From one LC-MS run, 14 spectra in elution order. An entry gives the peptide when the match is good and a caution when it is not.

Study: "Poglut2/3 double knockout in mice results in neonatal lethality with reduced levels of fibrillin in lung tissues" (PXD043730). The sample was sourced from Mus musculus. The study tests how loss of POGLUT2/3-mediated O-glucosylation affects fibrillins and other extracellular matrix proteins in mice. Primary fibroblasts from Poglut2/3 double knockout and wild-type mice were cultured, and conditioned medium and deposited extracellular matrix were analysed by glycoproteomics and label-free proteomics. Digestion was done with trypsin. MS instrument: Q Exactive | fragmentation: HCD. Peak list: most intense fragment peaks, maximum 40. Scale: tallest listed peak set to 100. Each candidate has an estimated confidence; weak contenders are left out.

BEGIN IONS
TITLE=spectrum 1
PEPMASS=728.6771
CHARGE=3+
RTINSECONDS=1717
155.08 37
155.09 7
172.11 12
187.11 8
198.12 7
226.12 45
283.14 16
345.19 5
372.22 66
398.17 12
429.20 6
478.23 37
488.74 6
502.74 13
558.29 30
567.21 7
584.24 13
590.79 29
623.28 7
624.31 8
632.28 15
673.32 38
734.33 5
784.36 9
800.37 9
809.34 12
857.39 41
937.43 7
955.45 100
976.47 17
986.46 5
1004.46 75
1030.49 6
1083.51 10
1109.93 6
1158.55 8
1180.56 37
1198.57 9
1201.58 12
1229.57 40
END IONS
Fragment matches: y4 372.22 | y6 +GE 558.29 | y7 +N[+0.9840] 673.32 | y10 +PGQ 955.45 | y10++ 478.23 | y12 +GA 1083.51 | y13 +P 1180.56 | y13++ 590.79 | b7 632.28 | b9 +PA 800.37 | b10 +G 857.39 | b10++ 429.20 | b11 +F 1004.46 | b11++ 502.74 | b13 +PG 1158.55 | b14 +A 1229.57 | y8-NH3 784.36 | y10-H2O 937.43 | b11-H2O 986.46 | a11 976.47 | a14 1201.58 | int(GP) 155.08 | int(GPA) 226.12 | int(PGQ) 283.14 | int(PGQN[+0.9840]) 398.17 | int(PGQN[+0.9840]GE) 584.24
Best candidate: GEHGPPGPAGFPGAPGQN[+0.9840]GEPGAK
ID confidence: 0.90
Lower-ranked matches: none found

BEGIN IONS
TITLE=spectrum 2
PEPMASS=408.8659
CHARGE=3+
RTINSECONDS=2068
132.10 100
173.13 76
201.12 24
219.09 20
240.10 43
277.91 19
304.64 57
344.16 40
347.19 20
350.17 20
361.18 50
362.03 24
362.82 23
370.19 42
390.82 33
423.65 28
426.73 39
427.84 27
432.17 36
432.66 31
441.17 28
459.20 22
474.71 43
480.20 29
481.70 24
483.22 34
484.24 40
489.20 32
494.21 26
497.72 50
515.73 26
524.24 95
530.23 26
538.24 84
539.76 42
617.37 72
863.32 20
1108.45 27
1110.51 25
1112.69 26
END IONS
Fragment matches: y1 +I 132.10 | y6++ 370.19 | y7++ +I 426.73 | y8++ +D 484.24 | b7++ 441.17 | b8++ +L 497.72 | y6-H2O++ 361.18 | y9-NH3++ 539.76 | b2-H2O 240.10 | b7-H2O 863.32 | b7-H2O++ 432.17 | b7-NH3++ 432.66 | b8-NH3++ 489.20 | b9-H2O++ 538.24
Best candidate: EQDINKDLVI with a calcium ion in place of two protons (+37.947 Da); the site is not settled
ID confidence: 0.90
Lower-ranked matches: none found

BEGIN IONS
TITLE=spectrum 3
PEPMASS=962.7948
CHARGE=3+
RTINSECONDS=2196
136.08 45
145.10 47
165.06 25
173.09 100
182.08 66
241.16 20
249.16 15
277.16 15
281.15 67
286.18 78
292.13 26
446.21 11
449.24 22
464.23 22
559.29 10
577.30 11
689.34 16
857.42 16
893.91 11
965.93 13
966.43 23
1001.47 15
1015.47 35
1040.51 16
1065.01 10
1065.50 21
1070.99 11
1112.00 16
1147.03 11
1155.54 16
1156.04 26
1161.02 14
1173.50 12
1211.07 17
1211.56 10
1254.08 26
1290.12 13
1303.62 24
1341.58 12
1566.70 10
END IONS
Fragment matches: y1 +Y 182.08 | y2 +V 281.15 | y21++ 1155.54 | b2 +TA 173.09 | b3 +I 286.18 | b4 +Y 449.24 | b5 +Q 577.30 | b9 1040.51 | b23++ 1254.08 | b24++ +V 1303.62 | y21-NH3++ 1147.03 | b5-H2O 559.29 | b18-H2O++ 1015.47 | b19-H2O++ 1065.01 | b19-NH3++ 1065.50 | a2 145.10 | int(IY-CO) 249.16 | int(IY) 277.16 | int(YQ) 292.13 | int(PQTH) 464.23 | immonium Y 136.08 | y21++ iso1 1156.04
Best candidate: TAIYQPQTHPQPAPYGHC[+57.0215]VTDSGVVY
ID confidence: 0.90
Lower-ranked matches: none found

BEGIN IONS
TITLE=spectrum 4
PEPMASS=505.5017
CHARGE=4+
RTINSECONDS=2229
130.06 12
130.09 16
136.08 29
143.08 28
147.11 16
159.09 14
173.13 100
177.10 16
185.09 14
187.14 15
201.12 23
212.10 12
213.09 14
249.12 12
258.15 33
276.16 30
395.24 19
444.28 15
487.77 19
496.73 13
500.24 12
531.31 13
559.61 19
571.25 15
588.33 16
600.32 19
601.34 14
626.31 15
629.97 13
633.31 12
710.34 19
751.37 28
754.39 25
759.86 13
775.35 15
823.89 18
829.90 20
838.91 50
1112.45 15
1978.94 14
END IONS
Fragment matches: y6 600.32 | y8 +PG 754.39 | y14++ 710.34 | y15++ +V 759.86 | y17++ +SA 838.91 | b2 +AA 143.08 | y15-NH3++ 751.37 | y17-H2O++ 829.90 | b3-H2O 212.10 | int(SAV) 258.15
Best candidate: AASISAVSLEVAQPGPSSGPR + a calcium ion in place of two protons (+37.947 Da) (site open)
ID confidence: 0.40
Lower-ranked matches: none found

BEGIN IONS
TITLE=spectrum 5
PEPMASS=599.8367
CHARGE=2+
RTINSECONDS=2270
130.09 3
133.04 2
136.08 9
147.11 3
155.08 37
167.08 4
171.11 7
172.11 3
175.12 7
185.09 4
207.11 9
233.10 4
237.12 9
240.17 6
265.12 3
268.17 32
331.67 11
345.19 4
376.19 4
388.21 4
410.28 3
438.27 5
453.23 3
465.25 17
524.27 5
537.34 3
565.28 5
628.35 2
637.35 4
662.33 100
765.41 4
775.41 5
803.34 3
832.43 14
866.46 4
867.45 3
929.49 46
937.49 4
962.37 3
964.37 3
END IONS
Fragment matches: y1 +R 175.12 | y3 +P[+15.9949]G 345.19 | y5 +GY 565.28 | y6 +P 662.33 | y6++ 331.67 | y7 +L 775.41 | y7++ 388.21 | y8 +G 832.43 | y9 +P 929.49 | y9++ 465.25 | b2 +LG 171.11 | b6 537.34 | int(PG) 155.08 | int(PGL) 268.17 | immonium Y 136.08
Best candidate: LGVPGLPGYP[+15.9949]GR
ID confidence: 0.75
Lower-ranked matches: none found

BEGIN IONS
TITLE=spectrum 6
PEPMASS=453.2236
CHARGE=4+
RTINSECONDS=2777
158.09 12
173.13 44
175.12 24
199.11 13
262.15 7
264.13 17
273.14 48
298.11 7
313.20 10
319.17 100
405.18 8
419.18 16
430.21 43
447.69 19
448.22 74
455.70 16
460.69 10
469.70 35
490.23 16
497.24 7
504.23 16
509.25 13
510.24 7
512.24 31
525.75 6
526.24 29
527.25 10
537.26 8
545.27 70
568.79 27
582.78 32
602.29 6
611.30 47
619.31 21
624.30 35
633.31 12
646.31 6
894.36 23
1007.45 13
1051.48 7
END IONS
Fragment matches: y1 +R 175.12 | y2 +S 262.15 | y3 +G 319.17 | y4 +E 448.22 | y5 +P 545.27 | y5++ 273.14 | y6 +T 646.31 | b9 1051.48 | y1-NH3 158.09 | y4-H2O 430.21 | y5-H2O 527.25 | y5-H2O++ 264.13 | a2 173.13 | int(TP) 199.11
Best candidate: SLNNQIETLLTPEGSR and a calcium ion in place of two protons (+37.947 Da), position not fixed by the fragments
ID confidence: 0.40
Lower-ranked matches: none found

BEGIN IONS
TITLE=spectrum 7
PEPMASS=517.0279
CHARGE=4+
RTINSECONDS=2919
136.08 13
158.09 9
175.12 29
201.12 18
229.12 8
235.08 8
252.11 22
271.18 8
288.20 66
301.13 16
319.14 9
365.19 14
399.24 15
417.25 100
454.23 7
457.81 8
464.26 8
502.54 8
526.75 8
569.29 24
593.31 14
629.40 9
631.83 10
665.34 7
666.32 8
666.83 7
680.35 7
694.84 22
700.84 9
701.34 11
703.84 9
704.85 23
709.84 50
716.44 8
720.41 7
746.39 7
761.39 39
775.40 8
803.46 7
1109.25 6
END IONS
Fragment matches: -
Best candidate: unassigned

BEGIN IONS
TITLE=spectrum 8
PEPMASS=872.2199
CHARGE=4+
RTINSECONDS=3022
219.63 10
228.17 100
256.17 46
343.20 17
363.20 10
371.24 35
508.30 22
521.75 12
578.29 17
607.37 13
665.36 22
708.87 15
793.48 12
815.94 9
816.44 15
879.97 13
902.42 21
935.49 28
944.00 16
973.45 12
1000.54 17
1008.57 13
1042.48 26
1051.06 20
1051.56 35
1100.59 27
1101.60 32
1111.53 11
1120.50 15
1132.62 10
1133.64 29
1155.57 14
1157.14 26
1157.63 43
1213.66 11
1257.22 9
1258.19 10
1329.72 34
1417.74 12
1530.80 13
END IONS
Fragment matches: y3 +PVR 371.24 | y4 +H 508.30 | y5 +V 607.37 | y7 +SV 793.48 | y9 +SQ 1008.57 | y12 +PSH 1329.72 | y12++ 665.36 | y13++ +S 708.87 | y15++ +TL 815.94 | y16++ +Q 879.97 | y17++ +Q 944.00 | y18++ +I 1000.54 | y19++ +T 1051.06 | y20++ +V 1100.59 | y21++ +L 1157.14 | y23++ +SI 1257.22 | b2 +[+57.0215]-VV 256.17 | b3 +S 343.20 | b9 902.42 | b10 +A 973.45 | y17-NH3++ 935.49 | b11-H2O 1042.48 | b12-H2O 1155.57 | a2 228.17 | y15++ iso1 816.44 | y19++ iso1 1051.56 | y21++ iso1 1157.63
Best candidate: [+57.0215]-VVSGSGTQEASILVTIQQTLSPSHSQSVVHPVR
ID confidence: 0.70
Lower-ranked matches: none found

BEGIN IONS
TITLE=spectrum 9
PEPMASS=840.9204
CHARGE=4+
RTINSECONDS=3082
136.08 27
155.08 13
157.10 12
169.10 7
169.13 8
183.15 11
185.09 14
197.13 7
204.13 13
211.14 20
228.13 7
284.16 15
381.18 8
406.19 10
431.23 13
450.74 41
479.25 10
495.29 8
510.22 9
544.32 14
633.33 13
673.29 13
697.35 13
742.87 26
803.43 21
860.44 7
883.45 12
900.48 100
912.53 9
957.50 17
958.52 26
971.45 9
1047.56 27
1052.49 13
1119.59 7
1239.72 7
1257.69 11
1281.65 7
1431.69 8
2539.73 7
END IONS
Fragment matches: y2 +GK 204.13 | y4 +SD 406.19 | y6 +NL 633.33 | y8 +GI 803.43 | y9 +P 900.48 | y9++ 450.74 | y10 +F 1047.56 | y12 +PL 1257.69 | b2 +SP 185.09 | b3 +V 284.16 | b4 +F 431.23 | b5 +L 544.32 | b12 1431.69 | b18++ 1052.49 | y9-NH3 883.45 | a2 157.10 | int(PG) 155.08 | int(PV-CO) 169.13 | int(PL-CO) 183.15 | int(PV) 197.13 | int(PL) 211.14 | int(IN) 228.13 | int(PGPE) 381.18 | int(PGINL) 495.29 | int(PGPEE) 510.22 | immonium Y 136.08
Best candidate: SPVFLYEDHTGK[+57.0215]PGPEEYPLFPGINLSDGK
ID confidence: 0.20
Lower-ranked matches: SPVFLYEDH[+57.0215]TGKPGPEEYPLFPGINLSDGK (confidence 0.10)
These differ only in where the modification sits.

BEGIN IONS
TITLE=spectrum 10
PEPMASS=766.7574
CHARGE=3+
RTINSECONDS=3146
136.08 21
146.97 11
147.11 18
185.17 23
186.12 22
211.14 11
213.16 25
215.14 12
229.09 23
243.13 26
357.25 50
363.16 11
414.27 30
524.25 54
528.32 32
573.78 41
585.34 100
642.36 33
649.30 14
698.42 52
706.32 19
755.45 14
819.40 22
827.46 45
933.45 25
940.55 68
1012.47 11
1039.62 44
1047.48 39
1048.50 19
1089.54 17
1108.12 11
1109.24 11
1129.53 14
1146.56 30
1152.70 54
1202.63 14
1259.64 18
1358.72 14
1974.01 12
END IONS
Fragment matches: y1 +K 147.11 | y3 +PL 357.25 | y5 +GN 528.32 | y6 +G 585.34 | y7 +L 698.42 | y8 +E 827.46 | y9 +I 940.55 | y10 +V 1039.62 | y11 +L 1152.70 | b5 649.30 | b6 +G 706.32 | b7 +L 819.40 | b8 +N 933.45 | b9 +N 1047.48 | b9++ 524.25 | b10 +V 1146.56 | b10++ 573.78 | b11 +L 1259.64 | b12 +V 1358.72 | b10-NH3 1129.53 | int(VL-CO) 185.17 | int(PL) 211.14 | int(VL) 213.16 | int(IE-CO) 215.14 | int(NN) 229.09 | int(IE) 243.13
Best candidate: K[+57.0215]SDFNGLNNVLVIELGGNPLK
ID confidence: 0.70
Lower-ranked matches: [+57.0215]-KSDFNGLNNVLVIELGGNPLK (confidence 0.20)
These differ only in where the modification sits.

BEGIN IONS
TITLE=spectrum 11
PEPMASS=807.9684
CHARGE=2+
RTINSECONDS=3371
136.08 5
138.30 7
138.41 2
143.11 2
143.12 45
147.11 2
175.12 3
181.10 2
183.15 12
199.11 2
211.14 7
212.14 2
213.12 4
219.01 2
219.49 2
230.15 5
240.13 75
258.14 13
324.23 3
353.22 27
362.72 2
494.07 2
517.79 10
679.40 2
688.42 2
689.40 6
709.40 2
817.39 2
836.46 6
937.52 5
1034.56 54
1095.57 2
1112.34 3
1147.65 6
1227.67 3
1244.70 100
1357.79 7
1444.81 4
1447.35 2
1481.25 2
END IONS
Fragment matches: -
Best candidate: not identified

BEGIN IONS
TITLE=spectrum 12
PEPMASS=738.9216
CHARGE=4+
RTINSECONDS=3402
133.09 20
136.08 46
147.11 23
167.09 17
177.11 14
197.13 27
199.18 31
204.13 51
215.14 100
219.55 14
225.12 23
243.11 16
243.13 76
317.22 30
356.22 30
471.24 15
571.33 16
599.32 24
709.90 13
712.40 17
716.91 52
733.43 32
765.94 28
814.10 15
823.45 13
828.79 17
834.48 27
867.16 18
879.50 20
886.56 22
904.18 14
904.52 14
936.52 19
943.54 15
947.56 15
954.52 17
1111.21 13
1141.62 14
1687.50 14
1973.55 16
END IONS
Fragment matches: y1 +K 147.11 | y2 +G 204.13 | y3 +I 317.22 | y7 733.43 | y8 +T 834.48 | y9 +L 947.56 | y10 +H[+57.0215] 1141.62 | y10++ 571.33 | y13++ +ILY 765.94 | y15++ +NI 879.50 | y16++ +Q 943.54 | y22+++ 828.79 | y24+++ +LI 904.18 | b2 +EL 243.13 | b3 +L 356.22 | b9 954.52 | b2-H2O 225.12 | b9-H2O 936.52 | a2 215.14 | int(QN) 243.11 | int(LYH[+57.0215]) 471.24 | immonium Y 136.08
Best candidate: ELLIGDKNALQNIILYH[+57.0215]LTPGVYIGK
ID confidence: 0.90
Lower-ranked matches: none found

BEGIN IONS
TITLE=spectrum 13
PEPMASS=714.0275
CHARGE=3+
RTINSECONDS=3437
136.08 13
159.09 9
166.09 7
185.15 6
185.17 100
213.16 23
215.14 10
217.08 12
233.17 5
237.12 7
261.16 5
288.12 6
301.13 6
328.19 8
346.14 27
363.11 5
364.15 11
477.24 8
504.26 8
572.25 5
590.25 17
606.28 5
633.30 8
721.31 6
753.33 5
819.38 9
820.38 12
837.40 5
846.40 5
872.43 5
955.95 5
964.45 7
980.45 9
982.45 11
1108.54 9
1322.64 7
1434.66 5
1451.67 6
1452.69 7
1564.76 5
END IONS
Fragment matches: y1 +F 166.09 | y2 +A 237.12 | y5 +HSE 590.25 | y6 +Y 753.33 | y8 +NL 980.45 | y9 +K 1108.54 | y11 +DV 1322.64 | y12 +E 1451.67 | y13 +L 1564.76 | y16++ +DTF 964.45 | b2 +LV 213.16 | b3 +D 328.19 | y5-H2O 572.25 | y12-NH3 1434.66 | y16-NH3++ 955.95 | a2 185.17 | int(DT) 217.08 | int(FL-CO) 233.17 | int(FL) 261.16 | int(SEA) 288.12 | int(YH) 301.13 | int(DTF-H2O) 346.14 | int(DTF) 364.15 | immonium Y 136.08
Best candidate: LVDTFLEDVKNLYHSEAF
ID confidence: 0.99
Lower-ranked matches: none found

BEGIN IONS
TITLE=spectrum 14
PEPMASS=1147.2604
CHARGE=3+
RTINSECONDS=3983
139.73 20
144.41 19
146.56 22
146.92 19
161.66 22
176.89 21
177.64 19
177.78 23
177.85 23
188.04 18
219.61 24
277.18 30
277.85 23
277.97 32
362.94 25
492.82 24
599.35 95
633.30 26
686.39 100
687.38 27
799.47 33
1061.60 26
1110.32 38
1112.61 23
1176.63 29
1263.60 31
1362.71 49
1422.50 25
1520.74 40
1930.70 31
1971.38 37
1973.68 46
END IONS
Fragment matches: y5 599.35 | y6 +S 686.39 | y7 +L 799.47 | y9 +YV 1061.60 | y10 +D 1176.63 | y11 +W 1362.71 | b6 633.30 | b12 1263.60 | b15 +GSI 1520.74
Best candidate: KGEGFNPAESFVGSISQLNLWDYVLSPQQVK with an M+2 precursor
ID confidence: 0.85
Lower-ranked matches: none found